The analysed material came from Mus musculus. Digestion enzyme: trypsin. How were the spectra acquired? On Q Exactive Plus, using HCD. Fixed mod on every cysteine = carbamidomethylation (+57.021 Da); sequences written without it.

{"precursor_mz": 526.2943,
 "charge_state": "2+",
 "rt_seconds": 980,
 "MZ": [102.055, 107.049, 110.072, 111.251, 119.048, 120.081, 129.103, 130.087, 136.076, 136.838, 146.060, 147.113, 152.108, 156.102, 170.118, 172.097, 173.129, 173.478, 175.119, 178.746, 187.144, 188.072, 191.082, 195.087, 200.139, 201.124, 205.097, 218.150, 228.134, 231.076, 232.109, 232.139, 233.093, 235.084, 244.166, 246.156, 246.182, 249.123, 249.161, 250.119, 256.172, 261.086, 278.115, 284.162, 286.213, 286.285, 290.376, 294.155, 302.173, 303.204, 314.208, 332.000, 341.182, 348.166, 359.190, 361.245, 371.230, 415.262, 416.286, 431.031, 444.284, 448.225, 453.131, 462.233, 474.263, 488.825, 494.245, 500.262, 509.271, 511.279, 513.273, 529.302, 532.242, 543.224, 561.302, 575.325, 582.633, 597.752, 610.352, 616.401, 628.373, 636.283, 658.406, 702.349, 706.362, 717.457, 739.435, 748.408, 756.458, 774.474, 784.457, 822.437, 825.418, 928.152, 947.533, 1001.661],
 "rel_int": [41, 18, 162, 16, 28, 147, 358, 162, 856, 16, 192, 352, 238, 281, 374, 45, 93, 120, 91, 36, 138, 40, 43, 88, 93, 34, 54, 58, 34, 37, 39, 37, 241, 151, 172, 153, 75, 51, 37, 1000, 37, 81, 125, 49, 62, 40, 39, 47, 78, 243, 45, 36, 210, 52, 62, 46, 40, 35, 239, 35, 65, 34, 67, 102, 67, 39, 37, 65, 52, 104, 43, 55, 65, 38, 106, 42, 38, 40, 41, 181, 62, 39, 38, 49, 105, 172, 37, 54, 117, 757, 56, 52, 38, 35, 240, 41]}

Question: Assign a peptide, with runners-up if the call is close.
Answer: NYGTK(lac)LGVK (confidence 90%)

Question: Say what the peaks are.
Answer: {"y1-H2O": 129.103, "y1-NH3": 130.087, "immonium Y": 136.076, "y1": 147.113, "y2": 246.182, "a2": 250.119, "b2-NH3": 261.086, "b2": 278.115, "y3": 303.204, "internal K(lac)LG": 371.230, "y4": 416.286, "y5": 616.401, "y6": 717.457, "y7-H2O": 756.458, "y7": 774.474}

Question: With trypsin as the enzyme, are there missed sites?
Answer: None were missed.

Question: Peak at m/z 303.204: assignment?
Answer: The signal at m/z 303.204 corresponds to y3, namely the last 3 residues (GVK), charge 1+.

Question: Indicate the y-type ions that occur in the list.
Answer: y1, y2, y3, y4, y5, y6 and y7.

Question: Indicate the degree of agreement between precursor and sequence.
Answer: Referenced to the computed m/z of 526.2928, the error is +2.9 ppm.